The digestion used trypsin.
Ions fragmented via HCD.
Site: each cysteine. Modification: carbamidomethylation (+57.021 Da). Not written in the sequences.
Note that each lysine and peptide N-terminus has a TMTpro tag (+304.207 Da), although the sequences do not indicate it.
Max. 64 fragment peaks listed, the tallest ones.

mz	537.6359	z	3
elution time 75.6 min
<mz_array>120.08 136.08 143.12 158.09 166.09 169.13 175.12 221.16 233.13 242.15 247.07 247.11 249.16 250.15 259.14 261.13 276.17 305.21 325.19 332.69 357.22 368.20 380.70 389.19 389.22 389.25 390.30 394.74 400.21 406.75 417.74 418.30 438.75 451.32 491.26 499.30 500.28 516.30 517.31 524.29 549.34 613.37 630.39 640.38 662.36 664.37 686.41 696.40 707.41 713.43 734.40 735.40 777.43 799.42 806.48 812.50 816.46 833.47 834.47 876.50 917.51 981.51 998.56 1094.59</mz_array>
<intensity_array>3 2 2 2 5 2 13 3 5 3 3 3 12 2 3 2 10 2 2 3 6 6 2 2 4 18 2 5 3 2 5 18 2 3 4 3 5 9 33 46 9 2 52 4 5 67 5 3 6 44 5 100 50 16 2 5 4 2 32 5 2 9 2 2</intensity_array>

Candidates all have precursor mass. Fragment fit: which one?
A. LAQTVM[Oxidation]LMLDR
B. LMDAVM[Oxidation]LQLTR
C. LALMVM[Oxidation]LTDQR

Best fit: B

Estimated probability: 99%
Annotation:
y1-17 158.09
y1 175.12
int M[Oxidation]L-28 233.13
int LQ 242.15
int MD 247.07
int VM[Oxidation] 247.11
y4-18^2 250.15
y2-17 259.14
int M[Oxidation]L 261.13
y2 276.17
whole tag 305.21
y6-64^2 357.22
y6-17^2 380.70
int M[Oxidation]LQ 389.19
y6^2 389.22
y3 389.25
a1 390.30
y7-64^2 406.75
b1 418.30
y7^2 438.75
y4-18 499.30
y4-17 500.28
p-64^3 516.30
y4 517.31
b2 549.34
y5-17 613.37
y5 630.39
b3 664.37
a4 707.41
y6-64 713.43
b4 735.40
y6 777.43
a5 806.48
y7-64 812.50
b5-18 816.46
b5 834.47
y7 876.50
b6-64 917.51
b6 981.51
y9-64 998.56
b7 1094.59